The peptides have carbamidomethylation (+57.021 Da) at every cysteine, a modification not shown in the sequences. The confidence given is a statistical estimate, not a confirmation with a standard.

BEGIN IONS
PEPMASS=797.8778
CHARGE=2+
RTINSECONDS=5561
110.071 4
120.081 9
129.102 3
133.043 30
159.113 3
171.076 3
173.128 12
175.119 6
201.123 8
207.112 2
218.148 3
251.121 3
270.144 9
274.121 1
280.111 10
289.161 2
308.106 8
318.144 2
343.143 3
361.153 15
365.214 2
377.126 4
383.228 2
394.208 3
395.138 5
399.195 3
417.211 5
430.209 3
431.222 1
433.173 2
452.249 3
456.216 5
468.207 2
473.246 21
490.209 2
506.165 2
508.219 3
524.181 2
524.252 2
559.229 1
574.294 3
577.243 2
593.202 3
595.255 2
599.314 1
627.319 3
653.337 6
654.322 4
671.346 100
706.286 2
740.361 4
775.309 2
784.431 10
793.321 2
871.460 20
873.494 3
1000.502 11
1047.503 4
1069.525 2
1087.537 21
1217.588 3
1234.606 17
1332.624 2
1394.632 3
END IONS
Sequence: SLCFSESIPTPSNR
How sure: 99%
Modifications: only the fixed ones
Chemical formula: C67H107N19O24S
Matched intensity: 81%
Cleavages seen: 11 of 13
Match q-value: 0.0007
Observed mass: 1593.741 Da
Matched peaks: 120.081 imm F; 133.043 imm C(cam); 173.128 a2; 175.119 y1; 201.123 b2; 274.121 int(LC); 280.111 int(CF-CO); 289.161 y2; 308.106 int(CF); 343.143 b3-H2O; 361.153 b3; 377.126 int(CFS-H2O); 395.138 int(CFS); 456.216 y4-NH3; 473.246 y4; 490.209 b4-H2O; 508.219 b4; 524.181 int(CFSE); 574.294 y5; 577.243 b5-H2O; 595.255 b5; 653.337 y6-H2O; 654.322 y6-NH3; 671.346 y6; 706.286 b6-H2O; 784.431 y7; 793.321 b7-H2O; 871.460 y8; 1000.502 y9; 1069.525 y10-H2O; 1087.537 y10; 1217.588 y11-NH3; 1234.606 y11; 1394.632 y12

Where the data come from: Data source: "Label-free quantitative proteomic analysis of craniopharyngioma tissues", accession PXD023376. Species: Homo sapiens. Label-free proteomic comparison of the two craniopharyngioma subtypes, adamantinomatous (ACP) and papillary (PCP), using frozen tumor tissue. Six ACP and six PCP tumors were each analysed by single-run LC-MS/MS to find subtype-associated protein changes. Sample details: material: tumor tissue; clinical group: adamantinomatous craniopharyngioma. Protease for the digest: trypsin. Setup: Q Exactive Plus, HCD.